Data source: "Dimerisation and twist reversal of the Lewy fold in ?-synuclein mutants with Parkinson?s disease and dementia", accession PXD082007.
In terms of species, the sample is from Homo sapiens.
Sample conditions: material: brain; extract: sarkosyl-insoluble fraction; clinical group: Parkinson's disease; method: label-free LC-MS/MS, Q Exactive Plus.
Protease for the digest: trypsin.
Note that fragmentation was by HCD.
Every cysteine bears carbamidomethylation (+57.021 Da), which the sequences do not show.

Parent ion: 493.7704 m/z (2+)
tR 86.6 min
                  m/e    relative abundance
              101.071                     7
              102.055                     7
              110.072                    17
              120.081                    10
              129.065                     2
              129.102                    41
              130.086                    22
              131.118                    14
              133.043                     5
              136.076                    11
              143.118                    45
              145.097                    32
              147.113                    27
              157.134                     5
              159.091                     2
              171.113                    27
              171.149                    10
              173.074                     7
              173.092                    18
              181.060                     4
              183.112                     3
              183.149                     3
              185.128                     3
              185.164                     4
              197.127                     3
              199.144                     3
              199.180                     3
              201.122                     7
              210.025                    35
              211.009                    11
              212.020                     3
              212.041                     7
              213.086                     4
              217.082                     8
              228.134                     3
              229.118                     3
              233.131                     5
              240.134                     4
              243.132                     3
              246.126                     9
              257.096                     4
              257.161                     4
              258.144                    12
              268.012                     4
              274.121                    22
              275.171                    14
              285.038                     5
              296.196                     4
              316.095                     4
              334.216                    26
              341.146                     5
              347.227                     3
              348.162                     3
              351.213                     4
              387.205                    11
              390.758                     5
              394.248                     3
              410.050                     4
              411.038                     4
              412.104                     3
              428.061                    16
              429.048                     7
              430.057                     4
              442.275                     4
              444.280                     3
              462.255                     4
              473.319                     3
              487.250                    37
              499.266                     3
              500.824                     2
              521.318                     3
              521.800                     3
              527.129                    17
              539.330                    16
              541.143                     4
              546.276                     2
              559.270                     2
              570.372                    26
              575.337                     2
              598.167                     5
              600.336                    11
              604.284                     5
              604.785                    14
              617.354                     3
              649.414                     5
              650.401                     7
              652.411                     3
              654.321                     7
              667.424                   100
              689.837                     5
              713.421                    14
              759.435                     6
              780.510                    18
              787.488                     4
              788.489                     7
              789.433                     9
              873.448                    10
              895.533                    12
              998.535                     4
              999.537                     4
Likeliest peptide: ICLLPDQK [secure]
Mods: only the fixed ones; Elemental formula: C43H75N11O13S; Cleavages seen: 6 of 7; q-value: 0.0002; Organism: Homo sapiens; Neutral mass: 985.526 Da
Assigned peaks:
- 101.071: immonium Q
- 129.102: y1-H2O
- 130.086: y1-NH3
- 133.043: immonium C(cam)
- 147.113: y1
- 246.126: a2
- 257.161: y2-H2O
- 258.144: y2-NH3
- 274.121: b2
- 275.171: y2
- 387.205: b3
- 487.250: y4
- 600.336: y5
- 713.421: y6
- 873.448: y7